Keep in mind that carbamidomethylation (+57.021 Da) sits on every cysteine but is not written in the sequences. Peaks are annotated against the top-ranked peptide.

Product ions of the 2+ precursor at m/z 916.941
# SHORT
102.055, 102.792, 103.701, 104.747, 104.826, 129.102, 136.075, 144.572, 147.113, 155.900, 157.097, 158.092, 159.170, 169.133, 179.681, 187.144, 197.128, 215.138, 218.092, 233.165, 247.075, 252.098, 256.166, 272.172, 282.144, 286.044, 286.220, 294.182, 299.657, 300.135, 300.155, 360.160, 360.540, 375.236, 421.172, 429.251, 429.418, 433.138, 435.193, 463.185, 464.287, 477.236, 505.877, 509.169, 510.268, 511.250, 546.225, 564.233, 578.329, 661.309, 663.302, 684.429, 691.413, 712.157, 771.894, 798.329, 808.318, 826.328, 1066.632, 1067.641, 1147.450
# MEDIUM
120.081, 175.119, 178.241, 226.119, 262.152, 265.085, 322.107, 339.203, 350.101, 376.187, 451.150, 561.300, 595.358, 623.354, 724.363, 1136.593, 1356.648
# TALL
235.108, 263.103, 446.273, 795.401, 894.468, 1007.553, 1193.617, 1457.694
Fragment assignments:
795.401: y7
1457.694: y13
1193.617: y11
894.468: y8
446.273: y4
235.108: a2
263.103: b2
1007.553: y9
1356.648: y12
724.363: y6
561.300: y5
265.085: internal-TM[+31.9898]
1136.593: y10
175.119: y1
350.101: internal-M[+31.9898]GE
451.150: internal-TM[+31.9898]GE
120.081: immonium F
376.187: b3
262.152: y2
322.107: internal-TM[+31.9898]G
826.328: b7
808.318: b7-H2O
215.138: internal-IT
300.155: internal-GEL
375.236: y3
477.236: b4
197.128: internal-IT-H2O
136.075: immonium Y
282.144: internal-GEL-H2O
187.144: internal-IT-CO
463.185: internal-M[+31.9898]GEL
247.075: internal-TM[+31.9898]-H2O
421.172: internal-AYDA
435.193: internal-ITM[+31.9898]G
429.251: y4-NH3
158.092: y1-NH3
102.055: immonium E
Top candidate: DFITM[+31.9898]GELVAYDAISR (prob. 0.90)
Elemental formula: C80H125N19O28S; Monoisotopic mass: 1831.8662 Da; Bonds covered: 14 of 15; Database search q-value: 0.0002; Species: Prevotella intermedia

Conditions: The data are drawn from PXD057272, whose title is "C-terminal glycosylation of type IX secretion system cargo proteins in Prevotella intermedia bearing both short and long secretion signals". Organism of origin: Prevotella intermedia ATCC 25611 = DSM 20706. Sample details: strain: ATCC 25611; medium: brain-heart infusion and tryptic soy broth with hemin, vitamin K and cysteine; time: 24 h growth. The proteins underwent trypsin digestion. The spectra were recorded on Orbitrap Fusion Lumos.